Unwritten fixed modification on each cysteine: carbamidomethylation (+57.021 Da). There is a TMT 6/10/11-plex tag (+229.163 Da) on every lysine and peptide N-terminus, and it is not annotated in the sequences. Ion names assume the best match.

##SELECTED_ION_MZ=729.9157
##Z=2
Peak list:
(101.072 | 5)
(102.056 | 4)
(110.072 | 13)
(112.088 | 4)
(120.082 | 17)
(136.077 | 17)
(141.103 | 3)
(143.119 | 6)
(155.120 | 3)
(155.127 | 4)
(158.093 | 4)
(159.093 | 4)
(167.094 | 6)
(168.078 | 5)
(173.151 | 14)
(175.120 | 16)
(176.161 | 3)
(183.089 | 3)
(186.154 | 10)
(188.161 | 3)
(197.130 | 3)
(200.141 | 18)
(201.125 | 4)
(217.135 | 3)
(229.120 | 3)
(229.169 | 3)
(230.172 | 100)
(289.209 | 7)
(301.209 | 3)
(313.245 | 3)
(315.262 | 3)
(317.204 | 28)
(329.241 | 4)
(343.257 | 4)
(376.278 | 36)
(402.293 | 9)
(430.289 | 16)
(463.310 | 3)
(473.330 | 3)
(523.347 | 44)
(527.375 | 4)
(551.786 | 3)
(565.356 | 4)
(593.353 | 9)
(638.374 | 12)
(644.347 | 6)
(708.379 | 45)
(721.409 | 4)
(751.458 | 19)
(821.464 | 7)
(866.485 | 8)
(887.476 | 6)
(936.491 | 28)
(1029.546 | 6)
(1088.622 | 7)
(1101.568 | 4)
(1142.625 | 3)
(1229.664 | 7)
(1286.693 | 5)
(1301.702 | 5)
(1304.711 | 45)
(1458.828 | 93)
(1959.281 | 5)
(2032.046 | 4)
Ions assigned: 120.08 is imm. F, 136.08 is imm. Y, 201.13 is internal DI-CO, 229.12 is internal DI, 230.17 is intact tag, 289.21 is a1, 317.20 is b1, 376.28 is y1, 402.29 is a2, 430.29 is b2, 523.35 is y2, 565.36 is a3, 593.35 is b3, 638.37 is y3, 708.38 is b4, 721.41 is parent-NH3++, 751.46 is y4, 821.46 is b5, 866.49 is y5, 936.49 is b6, 1029.55 is y6, 1142.63 is y7, 1458.83 is parent
Interpretation: SLYDIDFK, almost certain, 99%
PTMs: only the fixed ones | Calculated monoisotopic mass: 1457.8172 Da | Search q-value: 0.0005 | Species: Cupriavidus necator | Neutral mass: 1457.817 Da | Residues the ladder does not order: none

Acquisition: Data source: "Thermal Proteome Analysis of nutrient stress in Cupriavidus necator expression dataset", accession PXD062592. Sampled organism(s): Cupriavidus necator H16. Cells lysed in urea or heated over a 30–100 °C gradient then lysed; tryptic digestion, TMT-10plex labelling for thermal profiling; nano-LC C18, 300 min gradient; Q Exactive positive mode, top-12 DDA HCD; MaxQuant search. The proteins underwent trypsin digestion. Instrument for these spectra: Q Exactive. Fragment peaks have been charge-reduced to 1+ wherever their charge could be determined.